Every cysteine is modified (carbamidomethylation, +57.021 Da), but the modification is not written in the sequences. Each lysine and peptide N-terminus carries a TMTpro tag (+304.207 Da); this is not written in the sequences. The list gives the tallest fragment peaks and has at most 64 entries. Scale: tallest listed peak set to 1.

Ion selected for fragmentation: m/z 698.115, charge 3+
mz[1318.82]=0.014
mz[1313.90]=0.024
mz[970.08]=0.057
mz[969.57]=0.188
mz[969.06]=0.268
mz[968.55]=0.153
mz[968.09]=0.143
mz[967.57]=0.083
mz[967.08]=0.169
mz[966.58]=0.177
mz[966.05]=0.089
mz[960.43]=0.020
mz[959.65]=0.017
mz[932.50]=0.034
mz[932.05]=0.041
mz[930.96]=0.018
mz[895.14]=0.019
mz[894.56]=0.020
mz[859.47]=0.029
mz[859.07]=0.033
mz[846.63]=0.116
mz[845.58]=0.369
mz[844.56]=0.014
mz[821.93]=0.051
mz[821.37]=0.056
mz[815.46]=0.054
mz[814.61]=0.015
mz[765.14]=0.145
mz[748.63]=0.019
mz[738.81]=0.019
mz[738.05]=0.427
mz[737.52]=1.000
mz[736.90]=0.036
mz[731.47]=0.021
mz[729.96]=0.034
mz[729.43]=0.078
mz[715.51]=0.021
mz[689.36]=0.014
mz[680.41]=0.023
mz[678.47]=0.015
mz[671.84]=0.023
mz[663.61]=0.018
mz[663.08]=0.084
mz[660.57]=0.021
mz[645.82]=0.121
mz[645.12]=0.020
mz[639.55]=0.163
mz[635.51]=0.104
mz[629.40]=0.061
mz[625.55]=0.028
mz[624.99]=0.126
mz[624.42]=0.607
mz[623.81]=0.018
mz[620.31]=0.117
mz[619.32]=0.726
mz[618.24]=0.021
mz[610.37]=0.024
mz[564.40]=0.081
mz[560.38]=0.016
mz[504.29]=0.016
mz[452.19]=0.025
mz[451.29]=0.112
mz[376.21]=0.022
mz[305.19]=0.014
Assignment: AGADPVKPIAIK (99%)
Modifications: only the fixed ones; Chemical formula: C78[13C]21H169N17[15N]6O24; Cleavages seen: 8 of 11; Protein: 2,3-dihydroxybenzoate-AMP ligase (KY5_3430, A0A291QA61); Position in protein: 497-508; Order taken from the database: G2-A3, P5-V6, P8-I9
Fragment ions: 451.29 = y1+, 564.40 = y2+, 635.51 = y3+, 845.58 = y5+, 639.55 = y6++, 737.52 = y8++, 859.07 = y11++, 376.21 = b1+, 504.29 = b3+, 619.32 = b4+, 815.46 = b6+, 624.42 = b7++, 729.43 = b9++, 765.14 = b10++, 731.47 = y4-NH3+, 452.19 = y1+ 13C, 620.31 = b4+ 13C, 846.63 = y5+ 13C

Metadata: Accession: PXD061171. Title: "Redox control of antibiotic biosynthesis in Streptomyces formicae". Derived from Streptomyces formicae. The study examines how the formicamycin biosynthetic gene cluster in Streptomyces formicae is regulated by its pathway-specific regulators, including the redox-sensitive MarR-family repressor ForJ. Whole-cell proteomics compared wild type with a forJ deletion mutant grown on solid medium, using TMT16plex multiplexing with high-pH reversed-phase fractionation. Recorded for this sample: material: whole-cell biomass; medium: SFM agar; time: 5 days growth. Proteins were proteolysed with trypsin. Peptides were fragmented with CID and the spectra were recorded on Orbitrap Eclipse. Low-resolution MS/MS; allow 0.5 m/z on fragment masses.